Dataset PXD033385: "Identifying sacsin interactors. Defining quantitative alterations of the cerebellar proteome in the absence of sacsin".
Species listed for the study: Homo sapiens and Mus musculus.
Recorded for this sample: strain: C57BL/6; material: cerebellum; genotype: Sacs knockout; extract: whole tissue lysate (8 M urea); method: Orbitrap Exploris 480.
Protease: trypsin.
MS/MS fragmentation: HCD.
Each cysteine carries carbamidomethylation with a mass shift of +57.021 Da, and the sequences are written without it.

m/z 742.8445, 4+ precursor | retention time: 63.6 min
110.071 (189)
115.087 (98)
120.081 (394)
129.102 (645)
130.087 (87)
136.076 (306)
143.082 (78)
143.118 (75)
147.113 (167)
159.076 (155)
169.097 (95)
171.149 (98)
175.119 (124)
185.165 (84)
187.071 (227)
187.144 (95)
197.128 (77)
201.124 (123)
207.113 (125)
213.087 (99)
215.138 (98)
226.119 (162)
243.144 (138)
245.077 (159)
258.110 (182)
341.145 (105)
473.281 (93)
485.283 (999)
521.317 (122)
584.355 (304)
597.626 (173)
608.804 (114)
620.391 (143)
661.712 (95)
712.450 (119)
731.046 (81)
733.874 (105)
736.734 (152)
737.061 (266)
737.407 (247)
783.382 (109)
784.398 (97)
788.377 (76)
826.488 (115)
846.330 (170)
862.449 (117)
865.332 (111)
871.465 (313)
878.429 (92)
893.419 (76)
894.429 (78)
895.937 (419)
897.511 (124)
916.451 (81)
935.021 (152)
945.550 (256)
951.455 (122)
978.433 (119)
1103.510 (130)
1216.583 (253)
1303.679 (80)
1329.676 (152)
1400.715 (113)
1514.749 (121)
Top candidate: DAAAEYDELAEPQDFQDDPDIVAFRK (confidence 90%)
Modified residues: none
Calculated monoisotopic mass: 2967.3410 Da
Intensity explained: 36%
Bond coverage: 10 of 25
Observed mass: 2967.349 Da
Order not shown by the fragments: D1-A2, A4-E8, L9-E11, P12-Q13, D14-F15, Q16-D18, P19-I21, A23-R25
Fragment ions: F immonium 120.081, y1-18 129.102, y1-17 130.087, Y immonium 136.076, y1 147.113, a2 159.076, b2 187.071, b3 258.110, internal-PQD 341.145, y8^2 473.281, y4 521.317, y15^3 597.626, y5 620.391, y13^2 783.382, b8 865.332, y15^2 895.937, y8 945.550, y16-18^2 951.455, y11 1303.679